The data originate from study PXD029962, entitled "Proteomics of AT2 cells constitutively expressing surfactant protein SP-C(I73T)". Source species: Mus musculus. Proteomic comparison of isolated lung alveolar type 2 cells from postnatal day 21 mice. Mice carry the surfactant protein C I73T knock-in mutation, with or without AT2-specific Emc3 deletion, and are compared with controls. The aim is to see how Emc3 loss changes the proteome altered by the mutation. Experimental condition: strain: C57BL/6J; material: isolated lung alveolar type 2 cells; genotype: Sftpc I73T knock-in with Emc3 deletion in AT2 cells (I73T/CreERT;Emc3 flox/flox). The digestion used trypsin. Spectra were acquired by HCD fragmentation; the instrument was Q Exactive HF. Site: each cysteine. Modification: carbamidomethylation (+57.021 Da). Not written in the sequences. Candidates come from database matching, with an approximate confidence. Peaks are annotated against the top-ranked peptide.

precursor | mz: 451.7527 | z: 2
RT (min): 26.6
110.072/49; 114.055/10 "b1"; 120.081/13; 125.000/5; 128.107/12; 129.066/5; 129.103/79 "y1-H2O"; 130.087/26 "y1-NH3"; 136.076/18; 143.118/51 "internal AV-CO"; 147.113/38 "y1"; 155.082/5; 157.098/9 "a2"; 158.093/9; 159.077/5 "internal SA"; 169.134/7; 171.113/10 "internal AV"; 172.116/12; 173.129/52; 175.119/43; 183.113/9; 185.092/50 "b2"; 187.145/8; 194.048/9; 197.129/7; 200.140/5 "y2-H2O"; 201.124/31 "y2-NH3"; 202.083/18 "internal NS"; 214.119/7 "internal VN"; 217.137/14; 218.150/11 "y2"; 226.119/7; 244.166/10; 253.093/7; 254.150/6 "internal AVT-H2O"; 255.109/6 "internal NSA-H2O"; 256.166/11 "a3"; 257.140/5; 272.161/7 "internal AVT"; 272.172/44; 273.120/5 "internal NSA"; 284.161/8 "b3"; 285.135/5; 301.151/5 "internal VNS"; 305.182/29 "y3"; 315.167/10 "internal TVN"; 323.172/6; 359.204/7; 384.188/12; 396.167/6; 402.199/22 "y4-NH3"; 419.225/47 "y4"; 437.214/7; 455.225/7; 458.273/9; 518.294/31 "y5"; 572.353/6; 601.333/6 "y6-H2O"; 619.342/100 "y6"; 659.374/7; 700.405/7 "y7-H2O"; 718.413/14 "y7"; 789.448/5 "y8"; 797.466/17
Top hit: (+42.01)-AAVTVNSAK
Confidence in the match: firm
Formula: C38H67N11O14
Monoisotopic mass: 901.4869 Da
Precursor error: +4.4 ppm
Share of listed intensity explained: 60%
Backbone bonds with an ion: 8 of 8
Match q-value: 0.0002